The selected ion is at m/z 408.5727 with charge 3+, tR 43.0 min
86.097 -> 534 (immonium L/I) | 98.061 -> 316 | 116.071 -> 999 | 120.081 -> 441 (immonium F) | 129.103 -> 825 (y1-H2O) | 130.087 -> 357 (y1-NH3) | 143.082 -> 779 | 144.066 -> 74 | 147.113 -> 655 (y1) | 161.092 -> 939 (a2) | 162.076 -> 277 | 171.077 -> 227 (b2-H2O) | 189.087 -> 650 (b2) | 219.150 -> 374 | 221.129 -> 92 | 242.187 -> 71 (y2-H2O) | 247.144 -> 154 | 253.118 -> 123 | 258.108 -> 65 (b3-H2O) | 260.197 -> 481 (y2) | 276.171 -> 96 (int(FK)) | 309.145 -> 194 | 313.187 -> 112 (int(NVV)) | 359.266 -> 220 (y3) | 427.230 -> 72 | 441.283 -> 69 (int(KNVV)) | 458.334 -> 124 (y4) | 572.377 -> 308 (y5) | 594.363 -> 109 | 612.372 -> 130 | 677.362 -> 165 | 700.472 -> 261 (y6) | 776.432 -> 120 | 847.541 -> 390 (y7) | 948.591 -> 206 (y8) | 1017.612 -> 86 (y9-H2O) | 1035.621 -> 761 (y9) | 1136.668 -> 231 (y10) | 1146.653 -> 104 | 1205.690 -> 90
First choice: STSTFKNVVLK
Confidence: 99%
Calculated mass: 1222.6921 Da
Precursor mass error: +3.4 ppm
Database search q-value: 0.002
Source protein: Fatty acid-binding protein, muscle (GEV33_010106, A0A8J6HDJ3)
Species: Tenebrio molitor
Measured neutral mass: 1222.696 Da
Order not fixed by the main ion series: none

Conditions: Sample species: Tenebrio molitor. These peptides were analyzed without prior protease digestion. The measurements were made on Q Exactive.